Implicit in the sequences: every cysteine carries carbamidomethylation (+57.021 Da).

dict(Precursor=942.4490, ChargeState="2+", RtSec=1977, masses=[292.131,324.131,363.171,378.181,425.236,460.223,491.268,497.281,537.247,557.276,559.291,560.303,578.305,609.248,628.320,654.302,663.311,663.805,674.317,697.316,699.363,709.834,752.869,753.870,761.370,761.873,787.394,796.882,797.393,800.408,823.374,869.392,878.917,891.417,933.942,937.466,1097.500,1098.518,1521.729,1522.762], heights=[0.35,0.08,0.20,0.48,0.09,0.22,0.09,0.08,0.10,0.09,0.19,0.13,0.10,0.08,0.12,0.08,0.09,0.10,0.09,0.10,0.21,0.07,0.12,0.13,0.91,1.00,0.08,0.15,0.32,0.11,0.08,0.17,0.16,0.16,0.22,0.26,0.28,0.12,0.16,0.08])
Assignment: AGYAPVLDCHTAHIACK
Estimated confidence: almost certain
Elemental formula: C81H126N24O24S2 | Calculated mass: 1882.8818 Da | Precursor error: +0.9 ppm | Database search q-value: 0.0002
Peak annotations:
- 292.131: b3
- 363.171: b4
- 378.181: y3
- 460.223: b5
- 491.268: y4
- 559.291: b6
- 628.320: y5
- 654.302: y11-H2O(2+)
- 663.311: y11(2+)
- 697.316: b13(2+)
- 699.363: y6
- 752.869: y13-NH3(2+)
- 753.870: b14(2+)
- 761.370: y13(2+)
- 761.873: y13(2+) 13C
- 787.394: b8
- 796.882: y14(2+)
- 800.408: y7
- 869.392: b16(2+)
- 933.942: precursor-NH3(2+)
- 937.466: y8
- 1097.500: y9
- 1521.729: y13

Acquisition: Sample species: Adineta vaga. Sample conditions: material: whole animal soluble protein extract. The peptides come from proteins digested with trypsin. These spectra were measured on timsTOF Pro.